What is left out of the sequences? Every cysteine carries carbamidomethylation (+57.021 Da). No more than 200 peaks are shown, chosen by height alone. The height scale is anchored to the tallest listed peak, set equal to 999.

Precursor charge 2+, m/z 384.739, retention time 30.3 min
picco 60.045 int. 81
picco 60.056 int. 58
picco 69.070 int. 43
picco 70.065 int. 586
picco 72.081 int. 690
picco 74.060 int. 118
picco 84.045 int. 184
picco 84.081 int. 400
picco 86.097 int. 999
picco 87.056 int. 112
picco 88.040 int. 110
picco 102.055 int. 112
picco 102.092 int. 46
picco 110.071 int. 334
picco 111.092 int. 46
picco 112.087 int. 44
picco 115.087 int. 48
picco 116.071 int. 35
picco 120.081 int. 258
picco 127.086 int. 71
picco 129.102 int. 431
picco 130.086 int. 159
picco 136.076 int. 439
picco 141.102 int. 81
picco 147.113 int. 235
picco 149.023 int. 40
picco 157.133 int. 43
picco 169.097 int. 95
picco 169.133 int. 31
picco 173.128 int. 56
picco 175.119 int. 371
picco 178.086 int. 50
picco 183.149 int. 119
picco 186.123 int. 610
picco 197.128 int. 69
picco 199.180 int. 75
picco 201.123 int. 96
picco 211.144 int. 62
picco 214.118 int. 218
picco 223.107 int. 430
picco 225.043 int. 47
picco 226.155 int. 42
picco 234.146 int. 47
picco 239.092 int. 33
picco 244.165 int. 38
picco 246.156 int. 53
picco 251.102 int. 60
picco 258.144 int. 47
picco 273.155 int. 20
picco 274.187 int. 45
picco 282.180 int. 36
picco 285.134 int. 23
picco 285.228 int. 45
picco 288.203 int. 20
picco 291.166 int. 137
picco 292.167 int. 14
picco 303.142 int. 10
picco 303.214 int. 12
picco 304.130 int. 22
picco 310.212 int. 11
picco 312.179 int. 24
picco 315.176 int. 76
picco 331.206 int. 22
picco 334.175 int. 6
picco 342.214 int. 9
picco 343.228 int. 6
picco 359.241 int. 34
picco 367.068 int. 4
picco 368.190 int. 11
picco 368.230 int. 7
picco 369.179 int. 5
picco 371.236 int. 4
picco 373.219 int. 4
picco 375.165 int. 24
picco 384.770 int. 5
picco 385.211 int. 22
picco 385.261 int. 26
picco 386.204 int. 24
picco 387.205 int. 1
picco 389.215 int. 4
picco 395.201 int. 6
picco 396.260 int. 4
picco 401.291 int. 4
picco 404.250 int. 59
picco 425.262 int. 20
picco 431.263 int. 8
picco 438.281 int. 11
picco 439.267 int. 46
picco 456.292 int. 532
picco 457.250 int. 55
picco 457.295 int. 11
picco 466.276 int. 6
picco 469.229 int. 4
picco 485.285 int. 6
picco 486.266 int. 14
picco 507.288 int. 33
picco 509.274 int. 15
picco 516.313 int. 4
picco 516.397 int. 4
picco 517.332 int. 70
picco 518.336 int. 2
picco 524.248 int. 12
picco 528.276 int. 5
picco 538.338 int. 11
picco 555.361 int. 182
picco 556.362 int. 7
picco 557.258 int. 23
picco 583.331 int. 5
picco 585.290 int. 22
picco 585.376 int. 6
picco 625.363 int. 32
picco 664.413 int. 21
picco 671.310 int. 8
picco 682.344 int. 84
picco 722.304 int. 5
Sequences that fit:
- NVVPIAR (confidence 98%)
Theoretical neutral mass: 767.4654 Da; Intensity explained: 46%; Cleavages seen: 5 of 6; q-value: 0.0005; Protein: 18 kDa Sin3-associated polypeptide (A0A5K4F6Y3); Location: 212-218; Species: Schistosoma mansoni; Observed mass: 767.463 Da; Residues whose order the peaks leave open: N1-V2
Fragment ions: 70.065 (Imm-P), 72.081 (Imm-V), 86.097 (Imm-L/I), 87.056 (a(1)), 112.087 (Imm-R-NH3), 169.133 (int. VP-CO), 175.119 (y(1)), 183.149 (int. PI-CO), 186.123 (a(2)), 197.128 (int. VP), 211.144 (int. PI), 214.118 (b(2)), 246.156 (y(2)), 282.180 (int. PIA), 310.212 (int. VPI), 342.214 (y(3)-NH3), 359.241 (y(3)), 438.281 (y(4)-H2O), 439.267 (y(4)-NH3), 456.292 (y(4)), 457.295 (y(4) iso1), 538.338 (y(5)-NH3), 555.361 (y(5)), 556.362 (y(5) iso1)

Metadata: Sample source (organism): Schistosoma mansoni. The protein sample was treated with trypsin for digestion.